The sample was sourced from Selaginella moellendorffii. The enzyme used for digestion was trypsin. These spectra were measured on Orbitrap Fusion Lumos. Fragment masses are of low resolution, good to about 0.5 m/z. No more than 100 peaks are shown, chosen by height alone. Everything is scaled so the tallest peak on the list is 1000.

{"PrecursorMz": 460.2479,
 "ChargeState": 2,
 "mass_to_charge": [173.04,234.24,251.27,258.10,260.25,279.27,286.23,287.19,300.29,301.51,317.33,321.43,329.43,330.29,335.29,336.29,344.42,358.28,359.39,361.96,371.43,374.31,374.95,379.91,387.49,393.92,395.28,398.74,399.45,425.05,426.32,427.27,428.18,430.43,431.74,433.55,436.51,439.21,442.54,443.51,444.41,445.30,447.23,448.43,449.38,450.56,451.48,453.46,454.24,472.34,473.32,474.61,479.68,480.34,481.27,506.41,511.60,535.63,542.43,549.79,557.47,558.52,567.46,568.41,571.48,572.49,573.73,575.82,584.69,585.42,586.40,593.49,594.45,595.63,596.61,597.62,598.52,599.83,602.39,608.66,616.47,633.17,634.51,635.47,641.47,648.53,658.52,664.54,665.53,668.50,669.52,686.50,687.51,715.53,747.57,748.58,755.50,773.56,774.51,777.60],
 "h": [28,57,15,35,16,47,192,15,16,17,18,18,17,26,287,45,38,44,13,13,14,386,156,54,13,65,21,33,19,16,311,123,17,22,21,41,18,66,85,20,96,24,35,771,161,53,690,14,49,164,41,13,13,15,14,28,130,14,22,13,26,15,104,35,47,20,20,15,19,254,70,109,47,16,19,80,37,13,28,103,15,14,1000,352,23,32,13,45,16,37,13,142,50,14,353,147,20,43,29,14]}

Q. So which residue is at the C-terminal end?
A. K, that is, lysine.

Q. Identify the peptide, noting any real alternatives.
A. GDLWITSK, 99%

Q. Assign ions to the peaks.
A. 234.24 -> y2+, 286.23 -> b3+, 335.29 -> y3+, 374.31 -> y6++, 430.43 -> y4-H2O+, 448.43 -> y4+, 449.38 -> y4+ isotope, 451.48 -> prec-H2O++, 454.24 -> b4-H2O+, 472.34 -> b4+, 473.32 -> b4+ isotope, 557.47 -> a5+, 567.46 -> b5-H2O+, 568.41 -> b5-H2O+ isotope, 585.42 -> b5+, 586.40 -> b5+ isotope, 634.51 -> y5+, 635.47 -> y5+ isotope, 668.50 -> b6-H2O+, 669.52 -> b6-H2O+ isotope, 686.50 -> b6+, 687.51 -> b6+ isotope, 747.57 -> y6+, 748.58 -> y6+ isotope, 773.56 -> b7+

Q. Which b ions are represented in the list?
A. b3, b4, b5, b6 and b7.

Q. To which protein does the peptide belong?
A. NADP-dependent oxidoreductase domain-containing protein (SELMODRAFT_441624, D8RLG7), residues 87 to 94 (other genes whose proteins hold it: 2).

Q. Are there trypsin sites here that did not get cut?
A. No site was missed.

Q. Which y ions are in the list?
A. y2, y3, y4, y5 and y6.